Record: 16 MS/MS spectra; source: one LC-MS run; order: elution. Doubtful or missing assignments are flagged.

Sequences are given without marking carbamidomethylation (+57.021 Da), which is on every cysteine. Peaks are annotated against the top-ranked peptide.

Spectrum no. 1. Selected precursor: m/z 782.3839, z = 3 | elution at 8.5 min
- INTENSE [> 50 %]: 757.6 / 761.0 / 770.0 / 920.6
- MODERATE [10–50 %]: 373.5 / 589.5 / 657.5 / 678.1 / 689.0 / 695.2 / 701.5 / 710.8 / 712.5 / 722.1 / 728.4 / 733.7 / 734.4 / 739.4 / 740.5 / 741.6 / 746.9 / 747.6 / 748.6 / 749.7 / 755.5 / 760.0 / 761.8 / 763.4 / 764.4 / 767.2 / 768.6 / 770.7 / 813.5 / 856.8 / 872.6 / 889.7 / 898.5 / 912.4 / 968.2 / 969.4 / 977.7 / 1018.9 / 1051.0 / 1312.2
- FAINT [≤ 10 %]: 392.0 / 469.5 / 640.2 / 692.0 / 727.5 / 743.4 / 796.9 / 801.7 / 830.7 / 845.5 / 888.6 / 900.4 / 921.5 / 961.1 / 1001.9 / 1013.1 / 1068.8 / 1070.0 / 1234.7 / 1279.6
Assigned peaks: none made
Possible peptides: no peptide assigned

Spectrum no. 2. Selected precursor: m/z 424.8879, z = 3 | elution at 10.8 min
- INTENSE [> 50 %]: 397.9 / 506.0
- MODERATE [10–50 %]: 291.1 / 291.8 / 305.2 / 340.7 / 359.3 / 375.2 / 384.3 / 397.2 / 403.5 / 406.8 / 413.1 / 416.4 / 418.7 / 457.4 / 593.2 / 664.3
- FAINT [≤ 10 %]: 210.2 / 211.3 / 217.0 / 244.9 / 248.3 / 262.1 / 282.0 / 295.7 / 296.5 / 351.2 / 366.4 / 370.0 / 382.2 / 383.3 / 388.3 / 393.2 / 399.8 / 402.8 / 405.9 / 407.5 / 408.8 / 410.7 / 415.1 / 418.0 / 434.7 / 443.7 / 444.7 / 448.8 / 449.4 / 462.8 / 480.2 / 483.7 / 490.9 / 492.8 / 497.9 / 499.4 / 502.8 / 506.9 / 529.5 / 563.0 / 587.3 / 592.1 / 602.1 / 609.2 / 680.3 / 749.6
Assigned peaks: none made
Possible peptides: unassigned

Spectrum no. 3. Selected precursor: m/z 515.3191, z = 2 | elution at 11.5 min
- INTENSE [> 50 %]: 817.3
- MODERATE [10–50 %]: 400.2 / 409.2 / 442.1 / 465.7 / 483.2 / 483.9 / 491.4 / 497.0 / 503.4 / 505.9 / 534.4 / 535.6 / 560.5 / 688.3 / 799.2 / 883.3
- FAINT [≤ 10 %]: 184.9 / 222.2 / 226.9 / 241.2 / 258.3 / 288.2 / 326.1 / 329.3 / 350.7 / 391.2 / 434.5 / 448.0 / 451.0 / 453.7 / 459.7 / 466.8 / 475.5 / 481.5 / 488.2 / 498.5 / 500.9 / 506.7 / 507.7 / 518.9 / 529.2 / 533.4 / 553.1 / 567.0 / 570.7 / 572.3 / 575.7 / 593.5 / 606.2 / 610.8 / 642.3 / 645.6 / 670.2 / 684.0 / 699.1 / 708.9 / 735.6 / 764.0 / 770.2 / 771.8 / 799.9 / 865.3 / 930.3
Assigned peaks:
  560.5 y5
  688.3 y6
  817.3 y7
  409.2 y7 2+
  930.3 y8
  465.7 y8 2+
  684.0 b6
  883.3 b8
  670.2 y6-H2O
  400.2 y7-H2O 2+
  553.1 b5-H2O
  865.3 b8-H2O
  184.9 a2
Possible peptides:
#1 VIEQTIKAK, highly likely, 90%
PTMs: none
Monoisotopic mass: 1028.6230 Da
Bonds covered: 6 of 8
Taxon: Trichococcus patagoniensis

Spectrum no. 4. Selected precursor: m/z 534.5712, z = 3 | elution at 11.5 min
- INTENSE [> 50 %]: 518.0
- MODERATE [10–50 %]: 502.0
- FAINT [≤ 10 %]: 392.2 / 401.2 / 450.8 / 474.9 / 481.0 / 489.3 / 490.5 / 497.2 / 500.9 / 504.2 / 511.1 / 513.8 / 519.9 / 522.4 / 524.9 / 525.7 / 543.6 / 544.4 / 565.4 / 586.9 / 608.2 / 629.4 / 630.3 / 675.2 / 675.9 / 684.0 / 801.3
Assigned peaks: none made
Possible peptides: no confident match

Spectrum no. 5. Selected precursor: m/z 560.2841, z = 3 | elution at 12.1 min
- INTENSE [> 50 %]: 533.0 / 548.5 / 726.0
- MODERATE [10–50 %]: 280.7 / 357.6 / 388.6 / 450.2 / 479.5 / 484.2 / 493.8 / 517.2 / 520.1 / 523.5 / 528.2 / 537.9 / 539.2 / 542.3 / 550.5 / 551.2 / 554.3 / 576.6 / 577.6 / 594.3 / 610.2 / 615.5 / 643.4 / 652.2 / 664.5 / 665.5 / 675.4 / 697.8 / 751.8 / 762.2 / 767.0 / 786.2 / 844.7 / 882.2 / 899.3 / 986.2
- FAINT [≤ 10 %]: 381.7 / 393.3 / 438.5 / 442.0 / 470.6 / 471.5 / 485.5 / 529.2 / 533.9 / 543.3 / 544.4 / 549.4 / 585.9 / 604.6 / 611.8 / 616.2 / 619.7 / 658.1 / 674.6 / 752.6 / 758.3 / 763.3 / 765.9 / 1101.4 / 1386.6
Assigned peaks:
  280.7 y5 2+
  675.4 y6
  762.2 y7
  381.7 y7 2+
  438.5 y8 2+
  652.2 y12 2+
  726.0 y13 2+
  542.3 y5-H2O
  450.2 b8-H2O 2+
  493.8 b9-H2O 2+
  1101.4 b10-H2O
  543.3 y5-H2O isotope
  763.3 y7 isotope
Possible peptides:
#1 EVM[Oxidation]EKGNLSDGDLKK, almost certain, 99%
PTMs: oxidation on M3
Monoisotopic mass: 1677.8244 Da
Bonds covered: 6 of 14
Taxon: Trichococcus patagoniensis

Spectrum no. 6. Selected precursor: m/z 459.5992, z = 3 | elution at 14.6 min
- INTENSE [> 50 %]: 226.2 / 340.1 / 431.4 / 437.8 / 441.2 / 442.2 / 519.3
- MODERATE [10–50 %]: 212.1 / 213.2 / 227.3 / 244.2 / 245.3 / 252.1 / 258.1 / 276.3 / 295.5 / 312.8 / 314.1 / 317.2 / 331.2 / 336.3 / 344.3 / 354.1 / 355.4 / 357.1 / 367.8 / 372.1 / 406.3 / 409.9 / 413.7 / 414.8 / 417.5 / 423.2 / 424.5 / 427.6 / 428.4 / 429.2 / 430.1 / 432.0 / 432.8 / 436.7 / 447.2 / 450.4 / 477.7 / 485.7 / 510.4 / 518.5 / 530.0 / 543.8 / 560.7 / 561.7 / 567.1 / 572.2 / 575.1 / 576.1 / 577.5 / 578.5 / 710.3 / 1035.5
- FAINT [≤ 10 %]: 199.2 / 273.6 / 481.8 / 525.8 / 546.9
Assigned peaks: none made
Possible peptides: no confident match

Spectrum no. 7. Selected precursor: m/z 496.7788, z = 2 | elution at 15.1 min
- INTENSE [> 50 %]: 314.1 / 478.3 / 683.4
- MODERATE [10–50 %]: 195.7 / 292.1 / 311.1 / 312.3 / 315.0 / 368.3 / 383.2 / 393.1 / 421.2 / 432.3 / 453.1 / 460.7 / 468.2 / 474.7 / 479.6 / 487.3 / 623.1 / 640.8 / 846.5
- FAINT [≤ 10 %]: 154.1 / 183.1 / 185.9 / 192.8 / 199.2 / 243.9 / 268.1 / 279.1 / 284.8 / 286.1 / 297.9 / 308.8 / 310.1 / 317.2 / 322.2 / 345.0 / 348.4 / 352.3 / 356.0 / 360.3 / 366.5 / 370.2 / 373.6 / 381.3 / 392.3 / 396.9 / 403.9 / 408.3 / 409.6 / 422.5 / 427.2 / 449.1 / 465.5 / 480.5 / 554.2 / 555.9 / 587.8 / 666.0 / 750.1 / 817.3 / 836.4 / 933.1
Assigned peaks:
  310.1 y2
  623.1 y5
  836.4 y7
  370.2 b3
  554.2 b5
  683.4 b6
  846.5 b7
  292.1 y2-H2O
  421.2 y3-H2O
  352.3 b3-H2O
Possible peptides:
#1 RVNALEYK, about even, 50%

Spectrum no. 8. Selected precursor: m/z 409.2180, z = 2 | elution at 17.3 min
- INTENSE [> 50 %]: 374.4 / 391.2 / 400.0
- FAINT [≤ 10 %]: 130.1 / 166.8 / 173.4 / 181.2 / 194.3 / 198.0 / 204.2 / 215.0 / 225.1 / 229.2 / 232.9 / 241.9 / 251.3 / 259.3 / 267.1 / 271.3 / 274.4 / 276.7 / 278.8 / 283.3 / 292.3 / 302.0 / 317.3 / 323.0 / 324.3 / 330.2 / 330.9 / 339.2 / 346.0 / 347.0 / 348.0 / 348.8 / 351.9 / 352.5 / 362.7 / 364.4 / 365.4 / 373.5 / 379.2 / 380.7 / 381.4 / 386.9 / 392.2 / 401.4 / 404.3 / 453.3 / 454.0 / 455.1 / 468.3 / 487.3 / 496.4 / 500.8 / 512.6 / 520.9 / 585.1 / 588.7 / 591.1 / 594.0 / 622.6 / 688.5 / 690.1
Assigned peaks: none made
Possible peptides: unidentified

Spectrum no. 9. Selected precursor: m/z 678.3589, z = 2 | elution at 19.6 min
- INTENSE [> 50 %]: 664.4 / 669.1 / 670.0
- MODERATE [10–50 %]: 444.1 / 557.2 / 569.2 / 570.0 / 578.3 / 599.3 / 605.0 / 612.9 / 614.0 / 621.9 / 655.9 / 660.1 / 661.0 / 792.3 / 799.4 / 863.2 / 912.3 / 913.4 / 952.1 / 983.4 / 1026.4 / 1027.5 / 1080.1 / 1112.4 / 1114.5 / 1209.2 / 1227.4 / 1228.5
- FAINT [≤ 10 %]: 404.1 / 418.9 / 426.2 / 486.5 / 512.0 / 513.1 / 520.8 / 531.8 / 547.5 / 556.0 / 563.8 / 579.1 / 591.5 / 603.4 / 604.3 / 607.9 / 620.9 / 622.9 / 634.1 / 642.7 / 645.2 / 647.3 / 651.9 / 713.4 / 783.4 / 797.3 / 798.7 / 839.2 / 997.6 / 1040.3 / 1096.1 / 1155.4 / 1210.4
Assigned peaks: none made
Possible peptides: not identified

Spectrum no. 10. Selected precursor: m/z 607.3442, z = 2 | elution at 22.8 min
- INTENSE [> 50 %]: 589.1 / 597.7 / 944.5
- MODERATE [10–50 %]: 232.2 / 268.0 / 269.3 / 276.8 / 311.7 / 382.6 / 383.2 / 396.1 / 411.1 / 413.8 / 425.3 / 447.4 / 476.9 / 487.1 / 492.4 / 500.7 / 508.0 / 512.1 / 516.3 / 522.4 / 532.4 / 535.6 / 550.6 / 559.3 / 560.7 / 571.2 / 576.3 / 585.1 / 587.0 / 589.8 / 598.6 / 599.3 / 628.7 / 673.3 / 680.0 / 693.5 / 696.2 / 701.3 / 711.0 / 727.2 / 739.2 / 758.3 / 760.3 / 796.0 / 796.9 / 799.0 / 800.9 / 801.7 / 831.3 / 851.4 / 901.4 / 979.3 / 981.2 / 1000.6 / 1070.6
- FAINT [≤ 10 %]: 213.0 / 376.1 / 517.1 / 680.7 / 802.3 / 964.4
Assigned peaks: none made
Possible peptides: not identified

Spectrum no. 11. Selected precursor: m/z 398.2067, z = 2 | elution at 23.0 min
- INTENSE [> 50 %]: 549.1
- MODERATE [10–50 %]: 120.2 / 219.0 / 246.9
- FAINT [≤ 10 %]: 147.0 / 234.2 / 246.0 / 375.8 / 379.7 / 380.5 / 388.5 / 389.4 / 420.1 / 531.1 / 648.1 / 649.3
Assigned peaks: none made
Possible peptides: no reliable match

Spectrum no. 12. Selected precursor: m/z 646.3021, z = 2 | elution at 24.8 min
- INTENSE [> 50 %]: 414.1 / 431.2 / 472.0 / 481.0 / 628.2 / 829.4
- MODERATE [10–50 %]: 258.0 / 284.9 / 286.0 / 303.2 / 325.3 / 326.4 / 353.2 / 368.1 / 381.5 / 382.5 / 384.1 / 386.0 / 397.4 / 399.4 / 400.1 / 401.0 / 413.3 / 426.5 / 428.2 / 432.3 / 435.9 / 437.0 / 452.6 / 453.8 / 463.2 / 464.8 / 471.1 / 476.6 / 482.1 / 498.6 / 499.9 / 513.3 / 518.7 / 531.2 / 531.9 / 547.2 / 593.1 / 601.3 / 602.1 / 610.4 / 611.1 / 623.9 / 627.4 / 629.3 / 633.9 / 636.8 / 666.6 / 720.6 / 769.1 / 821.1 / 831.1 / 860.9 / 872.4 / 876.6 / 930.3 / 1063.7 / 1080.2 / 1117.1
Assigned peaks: none made
Possible peptides: none found

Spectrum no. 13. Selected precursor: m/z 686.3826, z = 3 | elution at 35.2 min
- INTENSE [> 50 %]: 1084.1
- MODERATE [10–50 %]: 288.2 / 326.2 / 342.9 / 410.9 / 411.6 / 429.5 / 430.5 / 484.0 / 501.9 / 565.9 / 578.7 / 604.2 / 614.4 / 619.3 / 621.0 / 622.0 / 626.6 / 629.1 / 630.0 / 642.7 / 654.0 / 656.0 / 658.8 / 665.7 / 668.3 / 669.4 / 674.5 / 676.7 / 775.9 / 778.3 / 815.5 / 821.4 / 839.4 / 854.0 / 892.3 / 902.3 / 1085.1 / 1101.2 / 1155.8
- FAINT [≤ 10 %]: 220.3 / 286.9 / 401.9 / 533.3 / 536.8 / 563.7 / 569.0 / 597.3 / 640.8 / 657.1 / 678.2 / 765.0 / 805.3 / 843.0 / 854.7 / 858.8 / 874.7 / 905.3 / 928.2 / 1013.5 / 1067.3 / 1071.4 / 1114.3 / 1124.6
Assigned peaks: none made
Possible peptides: no confident match

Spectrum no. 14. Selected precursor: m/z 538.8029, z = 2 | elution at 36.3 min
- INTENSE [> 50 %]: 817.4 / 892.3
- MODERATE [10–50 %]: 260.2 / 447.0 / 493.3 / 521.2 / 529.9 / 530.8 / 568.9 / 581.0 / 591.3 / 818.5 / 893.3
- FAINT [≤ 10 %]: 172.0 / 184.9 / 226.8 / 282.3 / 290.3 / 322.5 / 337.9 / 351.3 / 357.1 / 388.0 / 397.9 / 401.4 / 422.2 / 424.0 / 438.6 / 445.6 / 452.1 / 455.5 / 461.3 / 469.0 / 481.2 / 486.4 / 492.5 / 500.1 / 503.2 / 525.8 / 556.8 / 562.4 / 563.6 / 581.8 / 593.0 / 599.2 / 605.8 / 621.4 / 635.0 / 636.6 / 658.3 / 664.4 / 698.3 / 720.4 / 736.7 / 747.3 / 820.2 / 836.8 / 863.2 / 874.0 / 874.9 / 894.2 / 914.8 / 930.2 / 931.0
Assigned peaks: none made
Possible peptides: no confident match

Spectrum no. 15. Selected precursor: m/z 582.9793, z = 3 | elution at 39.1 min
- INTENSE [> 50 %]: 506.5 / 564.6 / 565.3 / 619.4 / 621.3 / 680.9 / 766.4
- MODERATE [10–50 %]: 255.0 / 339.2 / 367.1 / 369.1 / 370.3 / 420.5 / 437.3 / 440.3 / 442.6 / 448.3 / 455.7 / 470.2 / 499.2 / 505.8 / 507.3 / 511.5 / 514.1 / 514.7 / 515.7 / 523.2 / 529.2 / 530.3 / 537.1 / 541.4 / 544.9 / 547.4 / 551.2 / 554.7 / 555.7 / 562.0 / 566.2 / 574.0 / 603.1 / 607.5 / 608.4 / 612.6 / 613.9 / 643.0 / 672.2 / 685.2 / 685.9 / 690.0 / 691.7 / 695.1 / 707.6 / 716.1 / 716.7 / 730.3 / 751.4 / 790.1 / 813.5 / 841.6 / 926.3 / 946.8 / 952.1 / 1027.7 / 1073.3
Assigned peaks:
  505.8 y4
  619.4 y5
  690.0 y6
  574.0 y10 2+
  643.0 y11 2+
  716.7 y12 2+
  544.9 y14 3+
  529.2 b9 2+
  564.6 b10 2+
  621.3 b11 2+
  695.1 b12 2+
  730.3 b13 2+
  672.2 y6-H2O
  685.9 b12-H2O 2+
Possible peptides:
#1 DTVFHKDDVALFALR, highly likely, 95%
PTMs: none
Monoisotopic mass: 1745.9101 Da
Bonds covered: 9 of 14
Taxon: Trichococcus patagoniensis

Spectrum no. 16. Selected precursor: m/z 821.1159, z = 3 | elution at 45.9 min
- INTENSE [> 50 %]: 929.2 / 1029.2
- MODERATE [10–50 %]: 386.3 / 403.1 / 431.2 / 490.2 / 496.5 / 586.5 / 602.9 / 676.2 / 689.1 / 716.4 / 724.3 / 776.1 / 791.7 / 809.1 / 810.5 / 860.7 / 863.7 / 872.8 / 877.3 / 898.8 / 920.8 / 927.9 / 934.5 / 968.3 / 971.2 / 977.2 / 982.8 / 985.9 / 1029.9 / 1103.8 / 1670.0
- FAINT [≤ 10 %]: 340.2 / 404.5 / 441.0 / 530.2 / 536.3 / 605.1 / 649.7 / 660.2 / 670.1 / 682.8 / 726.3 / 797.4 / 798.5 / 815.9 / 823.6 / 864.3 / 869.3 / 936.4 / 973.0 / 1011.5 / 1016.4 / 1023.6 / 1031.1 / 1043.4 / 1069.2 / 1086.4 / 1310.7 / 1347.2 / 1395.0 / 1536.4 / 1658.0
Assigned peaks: none made
Possible peptides: no confident match

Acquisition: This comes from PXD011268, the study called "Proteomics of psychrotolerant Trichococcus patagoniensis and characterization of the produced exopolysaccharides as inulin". Biological source: Trichococcus patagoniensis. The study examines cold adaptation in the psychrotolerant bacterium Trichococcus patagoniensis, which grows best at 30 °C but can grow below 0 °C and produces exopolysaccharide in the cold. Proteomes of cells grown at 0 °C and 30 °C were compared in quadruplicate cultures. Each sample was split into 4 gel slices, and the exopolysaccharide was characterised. Sample conditions: strain: DSM 18806T; material: cells; treatment: growth at 30 °C; extract: French press lysate, in-gel tryptic digest; fraction: gel slice c. Peptides were generated by digestion with trypsin. Fragmentation by CID; spectra measured on LTQ Orbitrap. The fragment scans are low resolution (about ±0.5 m/z).